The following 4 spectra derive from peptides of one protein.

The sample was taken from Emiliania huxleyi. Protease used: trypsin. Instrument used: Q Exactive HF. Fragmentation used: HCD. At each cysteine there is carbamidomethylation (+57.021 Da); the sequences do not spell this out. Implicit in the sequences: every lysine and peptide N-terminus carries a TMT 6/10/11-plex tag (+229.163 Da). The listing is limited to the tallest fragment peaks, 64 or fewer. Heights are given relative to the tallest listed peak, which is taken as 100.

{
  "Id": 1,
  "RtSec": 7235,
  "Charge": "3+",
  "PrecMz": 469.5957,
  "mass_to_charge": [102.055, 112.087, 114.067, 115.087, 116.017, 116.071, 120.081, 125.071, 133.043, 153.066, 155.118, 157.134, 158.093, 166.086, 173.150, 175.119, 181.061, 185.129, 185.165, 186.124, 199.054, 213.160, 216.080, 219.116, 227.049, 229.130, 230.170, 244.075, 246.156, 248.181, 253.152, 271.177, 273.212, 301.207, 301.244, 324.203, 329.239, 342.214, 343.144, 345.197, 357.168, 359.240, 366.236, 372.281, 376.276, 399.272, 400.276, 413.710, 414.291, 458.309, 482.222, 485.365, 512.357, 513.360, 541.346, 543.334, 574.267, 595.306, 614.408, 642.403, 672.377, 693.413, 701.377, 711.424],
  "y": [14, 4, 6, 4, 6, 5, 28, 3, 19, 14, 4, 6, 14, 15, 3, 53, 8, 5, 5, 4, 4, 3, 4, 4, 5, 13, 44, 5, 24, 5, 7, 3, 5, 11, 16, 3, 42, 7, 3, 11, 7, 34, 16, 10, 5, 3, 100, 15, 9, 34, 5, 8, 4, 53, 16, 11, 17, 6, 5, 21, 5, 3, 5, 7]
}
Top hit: VALECM[Oxidation]VLAR [confident]
Peak labels:
- 102.055: immonium E
- 112.087: immonium R-NH3
- 133.043: immonium C(cam)
- 157.134: int AL-CO
- 158.093: y1-NH3
- 175.119: y1
- 185.129: int AL
- 185.165: int VL-CO
- 213.160: int VL
- 229.130: y2-NH3
- 230.170: tag ion
- 246.156: y2
- 301.244: a1
- 329.239: b1
- 342.214: y3-NH3
- 359.240: y3
- 372.281: a2
- 400.276: b2
- 458.309: y4
- 485.365: a3
- 513.360: b3
- 541.346: y5-CH4SO
- 614.408: a4
- 642.403: b4
- 701.377: y6-CH4SO

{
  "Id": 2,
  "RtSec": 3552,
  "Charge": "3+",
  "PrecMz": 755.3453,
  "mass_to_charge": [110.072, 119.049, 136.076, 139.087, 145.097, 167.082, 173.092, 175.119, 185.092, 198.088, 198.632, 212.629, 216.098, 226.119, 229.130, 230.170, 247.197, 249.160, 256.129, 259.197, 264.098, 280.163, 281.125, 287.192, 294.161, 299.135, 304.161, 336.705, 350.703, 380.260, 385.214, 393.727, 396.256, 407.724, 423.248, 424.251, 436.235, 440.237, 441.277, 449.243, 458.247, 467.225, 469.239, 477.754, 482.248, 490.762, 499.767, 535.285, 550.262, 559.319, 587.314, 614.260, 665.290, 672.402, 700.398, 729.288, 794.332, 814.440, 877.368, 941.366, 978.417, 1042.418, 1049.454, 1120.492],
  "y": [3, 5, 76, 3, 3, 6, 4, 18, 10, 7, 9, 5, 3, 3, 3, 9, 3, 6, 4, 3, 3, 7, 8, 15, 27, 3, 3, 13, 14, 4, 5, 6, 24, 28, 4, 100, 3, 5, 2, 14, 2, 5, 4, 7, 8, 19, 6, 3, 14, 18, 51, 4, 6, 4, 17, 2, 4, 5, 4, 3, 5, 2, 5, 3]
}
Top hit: GHYLNTTAATM[Oxidation]EDM[Oxidation]YER [confident]
Peak labels:
- 110.072: immonium H
- 136.076: immonium Y
- 145.097: int TA-CO
- 173.092: int TA
- 175.119: y1
- 198.088: int NT-H2O
- 212.629: b2 2+
- 216.098: int NT
- 230.170: tag ion
- 259.197: a1
- 287.192: b1
- 294.161: b3 2+
- 304.161: y2
- 350.703: b4 2+
- 396.256: a2
- 407.724: b5 2+
- 424.251: b2
- 449.243: b6-H2O 2+
- 458.247: b6 2+
- 467.225: y3
- 499.767: b7-H2O 2+
- 535.285: b8-H2O 2+
- 550.262: y4-CH4SO
- 559.319: a3
- 587.314: b3
- 614.260: y4
- 665.290: y5-CH4SO
- 672.402: a4
- 700.398: b4
- 729.288: y5
- 794.332: y6-CH4SO
- 814.440: b5
- 941.366: y7-CH4SO
- 1042.418: y8-CH4SO

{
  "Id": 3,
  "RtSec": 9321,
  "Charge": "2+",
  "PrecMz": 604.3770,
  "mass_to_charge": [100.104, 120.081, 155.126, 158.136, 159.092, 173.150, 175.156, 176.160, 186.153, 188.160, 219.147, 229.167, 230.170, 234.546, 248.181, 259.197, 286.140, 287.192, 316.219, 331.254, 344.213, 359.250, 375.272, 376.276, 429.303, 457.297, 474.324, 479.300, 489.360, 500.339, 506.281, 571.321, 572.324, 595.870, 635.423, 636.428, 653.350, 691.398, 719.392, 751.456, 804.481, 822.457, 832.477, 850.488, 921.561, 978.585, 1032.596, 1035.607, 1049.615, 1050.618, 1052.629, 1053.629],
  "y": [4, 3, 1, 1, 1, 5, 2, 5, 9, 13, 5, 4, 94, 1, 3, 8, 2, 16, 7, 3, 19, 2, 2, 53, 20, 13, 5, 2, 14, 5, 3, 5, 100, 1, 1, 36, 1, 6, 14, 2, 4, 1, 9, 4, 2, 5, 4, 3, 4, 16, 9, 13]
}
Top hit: GGLDFLK [confident]
Peak labels:
- 120.081: immonium F
- 230.170: tag ion
- 259.197: a1
- 286.140: int GLD
- 287.192: b1
- 316.219: a2
- 344.213: b2
- 359.250: y1-NH3
- 376.276: y1
- 429.303: a3
- 457.297: b3
- 489.360: y2
- 572.324: b4
- 636.428: y3
- 691.398: a5
- 719.392: b5
- 751.456: y4
- 804.481: a6
- 832.477: b6
- 921.561: y6

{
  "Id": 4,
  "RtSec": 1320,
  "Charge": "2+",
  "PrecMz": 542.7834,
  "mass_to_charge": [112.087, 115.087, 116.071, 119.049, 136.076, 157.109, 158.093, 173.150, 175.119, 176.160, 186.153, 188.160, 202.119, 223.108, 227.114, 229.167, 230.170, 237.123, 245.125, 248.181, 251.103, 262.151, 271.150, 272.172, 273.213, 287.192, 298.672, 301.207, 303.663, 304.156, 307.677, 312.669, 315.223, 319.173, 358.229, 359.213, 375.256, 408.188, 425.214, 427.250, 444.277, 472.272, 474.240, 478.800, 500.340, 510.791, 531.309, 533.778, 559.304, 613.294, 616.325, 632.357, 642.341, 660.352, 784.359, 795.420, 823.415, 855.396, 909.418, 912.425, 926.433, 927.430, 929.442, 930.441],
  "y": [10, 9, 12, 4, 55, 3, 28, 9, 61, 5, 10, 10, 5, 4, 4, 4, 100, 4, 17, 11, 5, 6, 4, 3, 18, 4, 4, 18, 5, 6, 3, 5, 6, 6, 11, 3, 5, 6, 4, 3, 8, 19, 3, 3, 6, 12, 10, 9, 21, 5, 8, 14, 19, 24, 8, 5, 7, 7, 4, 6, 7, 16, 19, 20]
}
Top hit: AGNSTYSR [confident]
Peak labels:
- 112.087: immonium R-NH3
- 136.076: immonium Y
- 157.109: y1-H2O
- 158.093: y1-NH3
- 175.119: y1
- 223.108: int YS-CO
- 230.170: tag ion
- 245.125: y2-NH3
- 251.103: int YS
- 262.151: y2
- 273.213: a1
- 301.207: b1
- 358.229: b2
- 408.188: y3-NH3
- 425.214: y3
- 444.277: a3
- 472.272: b3
- 531.309: a4
- 533.778: parent-H2O 2+
- 559.304: b4
- 613.294: y5
- 632.357: a5
- 642.341: b5-H2O
- 660.352: b5
- 784.359: y7
- 795.420: a6
- 823.415: b6

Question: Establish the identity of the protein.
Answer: Ribulose bisphosphate carboxylase large chain (rbcL, Q4G3F4).

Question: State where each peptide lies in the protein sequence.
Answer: GGLDFLK (199-205), GHYLNTTAATMEDMYER (241-257), AGNSTYSR (299-306), VALECMVLAR (425-434).

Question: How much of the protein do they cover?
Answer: 9% (42 of 488 residues).